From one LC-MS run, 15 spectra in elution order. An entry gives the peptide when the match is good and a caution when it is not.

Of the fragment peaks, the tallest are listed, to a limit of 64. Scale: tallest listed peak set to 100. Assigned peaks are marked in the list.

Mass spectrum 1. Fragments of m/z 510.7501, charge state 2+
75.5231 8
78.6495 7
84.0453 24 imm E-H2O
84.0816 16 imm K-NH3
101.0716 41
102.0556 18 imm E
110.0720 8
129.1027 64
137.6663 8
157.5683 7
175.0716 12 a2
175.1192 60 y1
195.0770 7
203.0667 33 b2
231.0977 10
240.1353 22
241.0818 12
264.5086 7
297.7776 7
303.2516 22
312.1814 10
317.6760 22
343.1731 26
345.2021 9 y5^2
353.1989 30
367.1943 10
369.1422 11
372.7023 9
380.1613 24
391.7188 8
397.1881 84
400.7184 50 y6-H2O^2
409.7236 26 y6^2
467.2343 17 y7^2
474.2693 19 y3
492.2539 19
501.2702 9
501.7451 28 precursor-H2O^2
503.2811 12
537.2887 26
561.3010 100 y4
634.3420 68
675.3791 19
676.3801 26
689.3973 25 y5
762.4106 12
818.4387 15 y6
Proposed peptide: SDEKSK(prop)DR (prob. 90%)
Bond coverage: 6 of 7
Organism: Homo sapiens
Order not shown by the fragments: K6-D7

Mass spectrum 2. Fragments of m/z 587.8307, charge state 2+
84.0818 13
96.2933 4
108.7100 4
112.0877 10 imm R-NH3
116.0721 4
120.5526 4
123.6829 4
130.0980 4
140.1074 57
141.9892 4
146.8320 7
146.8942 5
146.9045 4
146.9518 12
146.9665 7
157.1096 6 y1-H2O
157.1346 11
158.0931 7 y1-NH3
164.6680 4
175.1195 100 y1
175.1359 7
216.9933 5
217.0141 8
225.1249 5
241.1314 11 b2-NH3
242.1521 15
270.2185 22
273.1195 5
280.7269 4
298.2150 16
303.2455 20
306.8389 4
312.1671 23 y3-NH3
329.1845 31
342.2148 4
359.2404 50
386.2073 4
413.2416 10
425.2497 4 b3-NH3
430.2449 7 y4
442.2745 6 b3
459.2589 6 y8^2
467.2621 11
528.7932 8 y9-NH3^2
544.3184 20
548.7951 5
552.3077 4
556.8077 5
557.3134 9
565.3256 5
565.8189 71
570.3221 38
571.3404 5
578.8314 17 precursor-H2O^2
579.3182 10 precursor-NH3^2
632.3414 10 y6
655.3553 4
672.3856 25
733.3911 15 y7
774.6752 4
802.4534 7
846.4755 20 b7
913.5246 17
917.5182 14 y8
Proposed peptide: TRK(prop)TTTTPGR (prob. 90%)
Bond coverage: 6 of 9
Organism: Homo sapiens
Order not shown by the fragments: T1-R2, P8-G9

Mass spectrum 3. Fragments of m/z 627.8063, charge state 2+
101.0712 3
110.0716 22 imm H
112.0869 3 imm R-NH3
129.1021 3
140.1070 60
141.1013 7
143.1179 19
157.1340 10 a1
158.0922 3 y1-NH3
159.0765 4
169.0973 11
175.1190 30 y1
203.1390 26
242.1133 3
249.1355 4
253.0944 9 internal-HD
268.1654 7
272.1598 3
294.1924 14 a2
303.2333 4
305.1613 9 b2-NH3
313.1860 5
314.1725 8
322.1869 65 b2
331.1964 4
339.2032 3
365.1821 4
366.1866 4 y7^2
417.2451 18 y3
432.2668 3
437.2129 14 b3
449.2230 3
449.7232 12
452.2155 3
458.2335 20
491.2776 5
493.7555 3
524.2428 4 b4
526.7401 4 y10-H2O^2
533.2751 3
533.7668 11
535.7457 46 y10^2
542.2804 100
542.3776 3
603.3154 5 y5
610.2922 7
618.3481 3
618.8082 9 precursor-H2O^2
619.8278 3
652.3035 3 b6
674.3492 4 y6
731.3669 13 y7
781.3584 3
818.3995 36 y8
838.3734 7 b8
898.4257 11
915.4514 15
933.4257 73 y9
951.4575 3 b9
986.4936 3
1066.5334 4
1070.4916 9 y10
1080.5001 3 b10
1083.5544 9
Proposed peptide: K(prop)HDSGAADLER (prob. 90%)
Bond coverage: 9 of 10
Organism: Homo sapiens
Order not shown by the fragments: A7-D8

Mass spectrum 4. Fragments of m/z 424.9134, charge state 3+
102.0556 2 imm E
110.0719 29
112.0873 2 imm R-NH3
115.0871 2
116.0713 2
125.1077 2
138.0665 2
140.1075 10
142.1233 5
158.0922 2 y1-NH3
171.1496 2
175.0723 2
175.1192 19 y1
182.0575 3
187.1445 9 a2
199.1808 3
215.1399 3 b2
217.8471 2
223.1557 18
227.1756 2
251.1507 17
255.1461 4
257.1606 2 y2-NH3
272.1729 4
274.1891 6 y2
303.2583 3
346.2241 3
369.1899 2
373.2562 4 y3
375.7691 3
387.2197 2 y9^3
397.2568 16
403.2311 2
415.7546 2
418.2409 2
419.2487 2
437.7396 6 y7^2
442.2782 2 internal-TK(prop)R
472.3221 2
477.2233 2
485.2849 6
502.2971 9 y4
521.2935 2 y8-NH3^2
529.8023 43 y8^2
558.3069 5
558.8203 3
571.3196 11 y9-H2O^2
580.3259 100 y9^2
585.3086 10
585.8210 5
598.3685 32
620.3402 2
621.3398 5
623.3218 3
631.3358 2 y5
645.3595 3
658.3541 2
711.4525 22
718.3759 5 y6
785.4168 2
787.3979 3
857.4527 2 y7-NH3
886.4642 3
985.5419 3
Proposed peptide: LTK(prop)RSEEVVR (prob. 90%)
Bond coverage: 9 of 9
Organism: Homo sapiens
Order not shown by the fragments: none

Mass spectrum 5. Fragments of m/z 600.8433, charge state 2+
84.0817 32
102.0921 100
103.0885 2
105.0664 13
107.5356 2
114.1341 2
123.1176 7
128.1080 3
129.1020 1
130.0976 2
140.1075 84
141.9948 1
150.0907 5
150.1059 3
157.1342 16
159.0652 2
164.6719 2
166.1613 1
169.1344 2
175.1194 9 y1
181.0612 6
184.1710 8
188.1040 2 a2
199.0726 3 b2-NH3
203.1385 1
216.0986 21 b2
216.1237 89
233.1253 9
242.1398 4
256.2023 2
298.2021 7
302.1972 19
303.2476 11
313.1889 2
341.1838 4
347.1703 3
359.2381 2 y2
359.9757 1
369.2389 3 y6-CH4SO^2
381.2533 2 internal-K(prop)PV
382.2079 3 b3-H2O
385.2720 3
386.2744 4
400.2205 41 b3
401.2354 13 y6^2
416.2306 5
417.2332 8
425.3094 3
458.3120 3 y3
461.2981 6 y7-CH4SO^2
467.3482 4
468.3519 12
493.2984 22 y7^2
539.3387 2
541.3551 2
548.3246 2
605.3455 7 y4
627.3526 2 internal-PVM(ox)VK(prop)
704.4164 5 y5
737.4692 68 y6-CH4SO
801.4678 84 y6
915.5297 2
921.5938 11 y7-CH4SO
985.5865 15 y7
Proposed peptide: SQK(prop)PVM(ox)VK(prop)R (prob. 90%)
Bond coverage: 7 of 8
Organism: Homo sapiens
Order not shown by the fragments: S1-Q2

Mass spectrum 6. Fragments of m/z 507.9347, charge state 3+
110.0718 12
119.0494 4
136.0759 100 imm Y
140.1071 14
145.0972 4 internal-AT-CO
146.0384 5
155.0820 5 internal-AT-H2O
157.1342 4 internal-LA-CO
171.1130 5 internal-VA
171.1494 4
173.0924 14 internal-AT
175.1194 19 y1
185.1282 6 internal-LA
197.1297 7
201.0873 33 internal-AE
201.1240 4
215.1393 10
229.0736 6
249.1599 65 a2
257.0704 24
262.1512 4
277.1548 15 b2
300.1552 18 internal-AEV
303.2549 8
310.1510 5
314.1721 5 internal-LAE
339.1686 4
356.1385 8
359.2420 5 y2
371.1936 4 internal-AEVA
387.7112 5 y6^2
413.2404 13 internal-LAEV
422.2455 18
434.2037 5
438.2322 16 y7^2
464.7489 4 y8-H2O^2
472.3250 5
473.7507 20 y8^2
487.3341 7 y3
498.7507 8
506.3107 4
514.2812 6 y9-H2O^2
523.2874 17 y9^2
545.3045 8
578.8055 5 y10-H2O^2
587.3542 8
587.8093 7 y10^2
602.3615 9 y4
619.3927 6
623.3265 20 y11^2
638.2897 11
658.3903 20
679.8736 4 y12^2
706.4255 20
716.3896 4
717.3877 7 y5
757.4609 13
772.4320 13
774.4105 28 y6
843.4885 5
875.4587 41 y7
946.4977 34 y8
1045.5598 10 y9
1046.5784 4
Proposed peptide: YLAEVATGDDKK(prop)R (prob. 85%); YLAEVATGDDK(prop)KR (prob. 5%)
Bond coverage: 12 of 12
Organism: Homo sapiens
Order not shown by the fragments: none

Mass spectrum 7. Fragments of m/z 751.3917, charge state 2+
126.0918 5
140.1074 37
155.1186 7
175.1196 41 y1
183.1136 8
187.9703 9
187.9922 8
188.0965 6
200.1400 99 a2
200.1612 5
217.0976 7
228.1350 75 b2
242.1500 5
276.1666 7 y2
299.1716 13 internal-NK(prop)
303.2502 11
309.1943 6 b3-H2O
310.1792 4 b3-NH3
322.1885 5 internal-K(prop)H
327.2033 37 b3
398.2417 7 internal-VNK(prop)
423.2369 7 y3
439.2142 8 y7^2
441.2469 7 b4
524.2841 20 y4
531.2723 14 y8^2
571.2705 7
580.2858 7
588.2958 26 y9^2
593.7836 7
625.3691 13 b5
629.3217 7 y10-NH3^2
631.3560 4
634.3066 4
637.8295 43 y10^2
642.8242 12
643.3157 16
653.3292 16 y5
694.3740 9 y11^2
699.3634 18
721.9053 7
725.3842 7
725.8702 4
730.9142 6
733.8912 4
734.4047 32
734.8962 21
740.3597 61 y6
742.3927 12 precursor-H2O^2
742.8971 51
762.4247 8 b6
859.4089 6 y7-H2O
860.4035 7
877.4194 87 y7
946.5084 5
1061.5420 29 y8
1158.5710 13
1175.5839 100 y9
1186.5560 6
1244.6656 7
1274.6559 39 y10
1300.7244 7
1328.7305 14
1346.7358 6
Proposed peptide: NLVNK(prop)HSETFTR (prob. 90%)
Bond coverage: 11 of 11
Organism: Homo sapiens
Order not shown by the fragments: none

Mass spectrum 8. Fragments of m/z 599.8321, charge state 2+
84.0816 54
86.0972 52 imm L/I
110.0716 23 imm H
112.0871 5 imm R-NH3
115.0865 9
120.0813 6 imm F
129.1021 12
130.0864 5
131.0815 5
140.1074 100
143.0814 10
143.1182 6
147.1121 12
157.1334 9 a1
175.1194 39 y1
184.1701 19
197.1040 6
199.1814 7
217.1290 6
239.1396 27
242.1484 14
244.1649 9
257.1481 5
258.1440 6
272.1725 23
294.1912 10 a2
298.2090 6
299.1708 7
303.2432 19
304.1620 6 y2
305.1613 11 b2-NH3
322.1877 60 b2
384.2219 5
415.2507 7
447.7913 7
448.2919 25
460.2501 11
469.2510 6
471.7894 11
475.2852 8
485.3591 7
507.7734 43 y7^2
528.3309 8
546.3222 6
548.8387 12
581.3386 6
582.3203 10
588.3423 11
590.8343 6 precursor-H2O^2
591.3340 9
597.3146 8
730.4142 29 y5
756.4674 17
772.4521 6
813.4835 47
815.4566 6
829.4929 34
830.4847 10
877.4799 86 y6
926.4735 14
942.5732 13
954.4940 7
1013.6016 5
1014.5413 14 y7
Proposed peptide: K(prop)HFEK(prop)LER (prob. 90%)
Bond coverage: 5 of 7
Order not shown by the fragments: E4-L6

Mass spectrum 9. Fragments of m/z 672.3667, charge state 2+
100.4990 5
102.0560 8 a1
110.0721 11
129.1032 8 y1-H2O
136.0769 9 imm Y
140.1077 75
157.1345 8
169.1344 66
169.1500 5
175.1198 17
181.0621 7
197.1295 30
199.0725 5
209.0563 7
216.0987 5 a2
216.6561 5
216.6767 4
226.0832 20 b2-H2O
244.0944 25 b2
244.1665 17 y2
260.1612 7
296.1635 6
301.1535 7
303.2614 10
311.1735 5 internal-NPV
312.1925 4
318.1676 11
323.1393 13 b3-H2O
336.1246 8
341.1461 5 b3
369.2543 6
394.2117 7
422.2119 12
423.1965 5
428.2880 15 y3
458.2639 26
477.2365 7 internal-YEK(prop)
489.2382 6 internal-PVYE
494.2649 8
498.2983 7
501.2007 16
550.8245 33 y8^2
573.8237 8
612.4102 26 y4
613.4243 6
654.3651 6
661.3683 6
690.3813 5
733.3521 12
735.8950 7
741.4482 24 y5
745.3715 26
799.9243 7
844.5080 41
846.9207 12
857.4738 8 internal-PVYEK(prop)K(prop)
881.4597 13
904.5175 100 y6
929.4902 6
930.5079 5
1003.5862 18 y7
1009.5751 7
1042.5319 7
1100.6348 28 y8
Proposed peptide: ENPVYEK(prop)K(prop)PK (prob. 90%)
Bond coverage: 7 of 9
Organism: Homo sapiens
Order not shown by the fragments: E1-N2, P9-K10

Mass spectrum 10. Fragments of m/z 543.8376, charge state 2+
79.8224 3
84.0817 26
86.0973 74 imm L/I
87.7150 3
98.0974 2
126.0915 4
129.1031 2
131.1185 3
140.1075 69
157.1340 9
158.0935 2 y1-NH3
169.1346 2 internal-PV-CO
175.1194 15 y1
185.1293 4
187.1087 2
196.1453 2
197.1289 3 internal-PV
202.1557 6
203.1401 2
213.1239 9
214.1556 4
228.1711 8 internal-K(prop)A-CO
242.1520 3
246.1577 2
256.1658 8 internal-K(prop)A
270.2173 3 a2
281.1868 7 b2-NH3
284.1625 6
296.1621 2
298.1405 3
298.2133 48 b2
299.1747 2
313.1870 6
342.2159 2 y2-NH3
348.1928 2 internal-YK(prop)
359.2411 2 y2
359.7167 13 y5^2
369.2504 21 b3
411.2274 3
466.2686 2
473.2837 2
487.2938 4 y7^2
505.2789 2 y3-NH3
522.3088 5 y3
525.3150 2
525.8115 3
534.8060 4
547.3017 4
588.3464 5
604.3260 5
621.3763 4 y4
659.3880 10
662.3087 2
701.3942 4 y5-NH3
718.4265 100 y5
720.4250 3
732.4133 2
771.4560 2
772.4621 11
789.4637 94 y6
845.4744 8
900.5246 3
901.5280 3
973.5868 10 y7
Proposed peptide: IK(prop)APVYK(prop)R (prob. 90%)
Bond coverage: 7 of 7
Organism: Homo sapiens
Order not shown by the fragments: none

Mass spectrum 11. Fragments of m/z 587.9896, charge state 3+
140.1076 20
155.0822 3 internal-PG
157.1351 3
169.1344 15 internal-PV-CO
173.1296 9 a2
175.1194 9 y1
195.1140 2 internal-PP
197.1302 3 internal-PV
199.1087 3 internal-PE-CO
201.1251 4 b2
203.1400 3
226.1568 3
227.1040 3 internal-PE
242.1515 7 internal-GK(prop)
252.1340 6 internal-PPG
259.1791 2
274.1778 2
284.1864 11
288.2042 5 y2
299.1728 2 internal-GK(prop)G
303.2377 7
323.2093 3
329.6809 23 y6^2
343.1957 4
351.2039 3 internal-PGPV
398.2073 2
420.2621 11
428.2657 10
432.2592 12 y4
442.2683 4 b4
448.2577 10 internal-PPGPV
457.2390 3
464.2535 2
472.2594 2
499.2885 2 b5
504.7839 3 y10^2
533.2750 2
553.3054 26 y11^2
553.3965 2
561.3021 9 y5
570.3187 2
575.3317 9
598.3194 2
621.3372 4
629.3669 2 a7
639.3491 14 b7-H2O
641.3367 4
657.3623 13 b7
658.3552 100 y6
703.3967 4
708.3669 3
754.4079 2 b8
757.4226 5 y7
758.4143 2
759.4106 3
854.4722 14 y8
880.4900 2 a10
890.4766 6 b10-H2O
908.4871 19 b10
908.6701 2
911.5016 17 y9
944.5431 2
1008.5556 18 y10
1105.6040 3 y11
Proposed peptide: SLGK(prop)GSAPPGPVPEGSIR (prob. 85%)
Bond coverage: 13 of 17
Organism: Homo sapiens
Order not shown by the fragments: S1-L2, G3-K4, S6-A7, G15-S16

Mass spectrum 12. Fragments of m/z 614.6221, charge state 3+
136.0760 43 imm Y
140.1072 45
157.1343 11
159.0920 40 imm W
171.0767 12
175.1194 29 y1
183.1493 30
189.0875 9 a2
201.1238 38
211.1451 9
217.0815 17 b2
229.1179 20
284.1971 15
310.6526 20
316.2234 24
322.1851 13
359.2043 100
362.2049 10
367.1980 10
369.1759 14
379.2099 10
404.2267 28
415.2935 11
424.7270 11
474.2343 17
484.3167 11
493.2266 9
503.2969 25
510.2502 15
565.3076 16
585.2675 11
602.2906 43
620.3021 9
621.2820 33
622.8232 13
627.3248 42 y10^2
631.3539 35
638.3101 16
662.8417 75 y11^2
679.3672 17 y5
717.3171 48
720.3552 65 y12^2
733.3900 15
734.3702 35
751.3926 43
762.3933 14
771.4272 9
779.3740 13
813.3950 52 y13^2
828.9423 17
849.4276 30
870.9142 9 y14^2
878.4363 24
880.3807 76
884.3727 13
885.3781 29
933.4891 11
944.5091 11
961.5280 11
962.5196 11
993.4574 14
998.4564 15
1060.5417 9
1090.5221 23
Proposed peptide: TDWDAGFK(prop)EGRQYGR (prob. 75%)

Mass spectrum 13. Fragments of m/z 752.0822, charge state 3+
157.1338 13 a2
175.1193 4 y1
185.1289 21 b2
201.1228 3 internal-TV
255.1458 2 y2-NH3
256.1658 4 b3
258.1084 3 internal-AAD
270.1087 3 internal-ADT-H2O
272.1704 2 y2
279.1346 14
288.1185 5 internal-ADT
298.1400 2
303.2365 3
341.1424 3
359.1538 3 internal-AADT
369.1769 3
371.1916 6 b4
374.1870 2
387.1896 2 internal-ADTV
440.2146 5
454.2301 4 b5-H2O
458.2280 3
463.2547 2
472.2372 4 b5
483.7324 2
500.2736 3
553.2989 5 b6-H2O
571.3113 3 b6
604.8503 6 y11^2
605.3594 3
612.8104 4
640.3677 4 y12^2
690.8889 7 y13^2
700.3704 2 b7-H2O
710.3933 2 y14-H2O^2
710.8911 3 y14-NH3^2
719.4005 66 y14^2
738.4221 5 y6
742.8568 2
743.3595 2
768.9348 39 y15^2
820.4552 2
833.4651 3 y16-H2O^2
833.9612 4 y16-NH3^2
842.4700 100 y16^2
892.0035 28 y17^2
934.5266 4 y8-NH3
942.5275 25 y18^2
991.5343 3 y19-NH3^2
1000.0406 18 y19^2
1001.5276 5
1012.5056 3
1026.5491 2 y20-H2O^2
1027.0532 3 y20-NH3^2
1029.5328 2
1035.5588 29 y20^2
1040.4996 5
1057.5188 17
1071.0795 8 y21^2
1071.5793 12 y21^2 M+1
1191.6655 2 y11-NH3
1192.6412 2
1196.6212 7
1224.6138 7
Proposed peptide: LAADTVFVGTAGTVGRPK(prop)NAPR (prob. 80%)

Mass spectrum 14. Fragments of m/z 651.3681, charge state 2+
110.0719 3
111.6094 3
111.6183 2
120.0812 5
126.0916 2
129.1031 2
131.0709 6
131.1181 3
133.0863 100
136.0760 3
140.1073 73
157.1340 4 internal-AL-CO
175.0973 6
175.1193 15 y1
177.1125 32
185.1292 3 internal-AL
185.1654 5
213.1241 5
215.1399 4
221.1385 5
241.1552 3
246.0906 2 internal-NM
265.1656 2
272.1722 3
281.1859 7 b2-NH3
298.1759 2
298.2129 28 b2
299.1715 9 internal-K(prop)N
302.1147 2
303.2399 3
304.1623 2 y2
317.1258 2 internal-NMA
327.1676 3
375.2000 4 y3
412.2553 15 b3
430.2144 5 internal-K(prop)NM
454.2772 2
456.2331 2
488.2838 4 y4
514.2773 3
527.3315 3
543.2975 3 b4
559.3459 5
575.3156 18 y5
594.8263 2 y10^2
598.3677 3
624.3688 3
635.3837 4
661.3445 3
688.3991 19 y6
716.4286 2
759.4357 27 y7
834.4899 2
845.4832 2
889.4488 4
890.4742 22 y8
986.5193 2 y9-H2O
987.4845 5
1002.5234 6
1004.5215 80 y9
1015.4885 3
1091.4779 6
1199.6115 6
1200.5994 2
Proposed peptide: LK(prop)NMALSIAER (prob. 90%)
Bond coverage: 10 of 10
Organism: Homo sapiens
Order not shown by the fragments: none

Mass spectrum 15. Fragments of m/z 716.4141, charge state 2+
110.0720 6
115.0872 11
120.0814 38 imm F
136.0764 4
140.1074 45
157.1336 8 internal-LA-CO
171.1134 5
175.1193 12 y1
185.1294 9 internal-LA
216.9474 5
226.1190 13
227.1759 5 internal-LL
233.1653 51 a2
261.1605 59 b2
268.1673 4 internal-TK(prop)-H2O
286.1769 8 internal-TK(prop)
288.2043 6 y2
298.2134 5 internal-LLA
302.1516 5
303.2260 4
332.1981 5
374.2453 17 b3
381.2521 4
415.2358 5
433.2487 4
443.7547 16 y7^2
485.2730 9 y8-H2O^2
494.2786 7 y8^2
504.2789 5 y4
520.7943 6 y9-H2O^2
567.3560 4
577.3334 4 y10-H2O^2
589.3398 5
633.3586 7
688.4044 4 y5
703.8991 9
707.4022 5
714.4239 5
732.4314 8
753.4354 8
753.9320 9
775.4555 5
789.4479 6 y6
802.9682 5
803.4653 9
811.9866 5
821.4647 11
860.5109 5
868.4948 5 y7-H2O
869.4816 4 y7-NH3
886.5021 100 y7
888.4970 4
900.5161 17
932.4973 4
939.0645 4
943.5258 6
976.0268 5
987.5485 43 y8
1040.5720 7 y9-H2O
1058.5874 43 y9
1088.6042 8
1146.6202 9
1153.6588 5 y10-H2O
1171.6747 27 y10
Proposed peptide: FLLATPTK(prop)SELR (prob. 90%)
Bond coverage: 9 of 11
Organism: Homo sapiens
Order not shown by the fragments: F1-L2, S9-E10

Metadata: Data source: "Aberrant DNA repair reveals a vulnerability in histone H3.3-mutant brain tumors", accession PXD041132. The biological material was derived from Homo sapiens. Experimental condition: strain: U2OS; material: cells (histone gel bands from total extract). Digested with trypsin. Fragmentation was carried out by HCD, with Q Exactive HF as the instrument.